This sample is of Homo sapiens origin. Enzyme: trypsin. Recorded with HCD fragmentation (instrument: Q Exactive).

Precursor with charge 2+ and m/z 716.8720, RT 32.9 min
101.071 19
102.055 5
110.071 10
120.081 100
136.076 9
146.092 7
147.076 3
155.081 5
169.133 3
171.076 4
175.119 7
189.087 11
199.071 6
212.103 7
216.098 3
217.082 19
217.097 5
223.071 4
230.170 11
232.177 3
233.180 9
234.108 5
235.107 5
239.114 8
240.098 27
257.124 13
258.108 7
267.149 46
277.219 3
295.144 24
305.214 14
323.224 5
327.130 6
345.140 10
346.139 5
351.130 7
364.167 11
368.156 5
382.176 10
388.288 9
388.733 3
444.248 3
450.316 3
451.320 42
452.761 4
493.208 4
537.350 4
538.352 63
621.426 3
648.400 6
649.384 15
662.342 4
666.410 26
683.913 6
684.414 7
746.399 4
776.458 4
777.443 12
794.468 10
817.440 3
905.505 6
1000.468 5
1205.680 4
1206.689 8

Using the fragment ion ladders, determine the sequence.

Since the precursor at m/z 716.8720 has charge 2+, its neutral mass is 1431.729 Da.

In the y series, reading runs from the C-terminus and begins at water plus a proton (19.018):
y1 451.320: +432.302 = K(+304.21)
y2 538.352: +87.032 = S
y3 666.410: +128.058 = Q
y4 794.468: +128.058 = Q
Last y -> MH+ (whole peptide): 638.27 = residues not identified by this step

Reading from the N-terminal end, the b series starts at a proton (1.007):
b2 295.144: +294.137 = a mass that would fit F + F
b3 382.176: +87.032 = S

From b 382.176, y 794.468 and the neutral mass: 257.10 = tentatively A + W, or C(+57.02) + P, or E + Q, order unknown

What the steps support is <294.137>S<257.10>QQSK(tmtpro); they leave the rest open.

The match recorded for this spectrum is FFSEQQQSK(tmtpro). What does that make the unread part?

FF weighs 294.137, for the gap of 294.137.
EQ weighs 257.101, for the gap of 257.10.
Peptide mass: 1431.732 Da (calculated).

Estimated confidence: confident
Fragment matches: y1+ = 451.320, y2+ = 538.352, y3+ = 666.410, y4+ = 794.468, b2+ = 295.144, b3+ = 382.176, y3-H2O+ = 648.400, y3-NH3+ = 649.384, y4-H2O+ = 776.458, y4-NH3+ = 777.443, y4-H2O++ = 388.733, y5-NH3+ = 905.505, y5-H2O++ = 452.761, b3-H2O+ = 364.167, b4-H2O+ = 493.208, a2+ = 267.149, internal SE-CO = 189.087, internal SE-H2O = 199.071, internal QS = 216.098, internal SE = 217.082, internal FS-H2O = 217.097, internal FS = 235.107, internal EQ-H2O = 240.098, internal QQ = 257.124, internal EQ = 258.108, internal SEQ-H2O = 327.130, internal SEQ = 345.140, Imm-Q = 101.071, Imm-E = 102.055, Imm-F = 120.081, tag ion = 305.214